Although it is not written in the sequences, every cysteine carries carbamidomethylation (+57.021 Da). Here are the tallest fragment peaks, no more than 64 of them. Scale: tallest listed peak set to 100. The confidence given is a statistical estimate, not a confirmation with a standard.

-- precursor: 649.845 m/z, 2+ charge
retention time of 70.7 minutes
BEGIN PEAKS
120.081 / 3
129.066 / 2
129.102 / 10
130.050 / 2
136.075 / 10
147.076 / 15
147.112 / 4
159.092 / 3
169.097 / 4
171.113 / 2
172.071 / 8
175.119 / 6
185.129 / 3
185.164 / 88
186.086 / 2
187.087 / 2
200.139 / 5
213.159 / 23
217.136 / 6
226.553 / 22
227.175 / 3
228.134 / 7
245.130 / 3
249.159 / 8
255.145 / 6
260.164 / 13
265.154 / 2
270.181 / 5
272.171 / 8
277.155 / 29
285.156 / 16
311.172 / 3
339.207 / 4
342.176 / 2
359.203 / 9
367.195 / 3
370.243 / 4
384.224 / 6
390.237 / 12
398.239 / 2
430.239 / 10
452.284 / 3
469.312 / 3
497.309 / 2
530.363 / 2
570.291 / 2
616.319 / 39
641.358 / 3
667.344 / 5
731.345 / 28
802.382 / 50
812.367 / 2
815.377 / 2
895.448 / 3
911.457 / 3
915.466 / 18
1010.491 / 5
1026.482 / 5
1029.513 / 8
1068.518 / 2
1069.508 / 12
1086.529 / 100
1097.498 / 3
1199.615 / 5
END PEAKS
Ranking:
* VIGNLADWASPR	99%
Intensity explained: 71%
Bond coverage: 11 of 11
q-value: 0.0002
Protein match: Permease (Ferpe_1904, H9UEL0)
Species: Fervidobacterium pennivorans
Neutral mass: 1297.675 Da
Residues whose order the peaks leave open: none
Identified fragments: 175.119 is y1+ +R | 272.171 is y2+ +P | 359.203 is y3+ +S | 430.239 is y4+ +A | 616.319 is y5+ +W | 731.345 is y6+ +D | 802.382 is y7+ +A | 915.466 is y8+ +L | 1029.513 is y9+ +N | 1086.529 is y10+ +G | 1199.615 is y11+ +I | 213.159 is b2+ +VI | 270.181 is b3+ +G | 384.224 is b4+ +N | 497.309 is b5+ +L | 255.145 is y2-NH3+ | 342.176 is y3-NH3+ | 1068.518 is y10-H2O+ | 1069.508 is y10-NH3+ | 367.195 is b4-NH3+ | 1010.491 is b10-NH3+ | 185.164 is a2+ | 469.312 is a5+ | 171.113 is IG internal | 172.071 is GN internal | 185.129 is LA internal | 200.139 is NL-CO internal | 228.134 is NL internal | 285.156 is IGN internal | 398.239 is IGNL internal | 159.092 is W immonium

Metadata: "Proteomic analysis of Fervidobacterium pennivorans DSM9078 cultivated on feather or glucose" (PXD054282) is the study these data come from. Biological source: Fervidobacterium pennivorans DSM 9078. Digested with trypsin. Instrument: Orbitrap Exploris 480.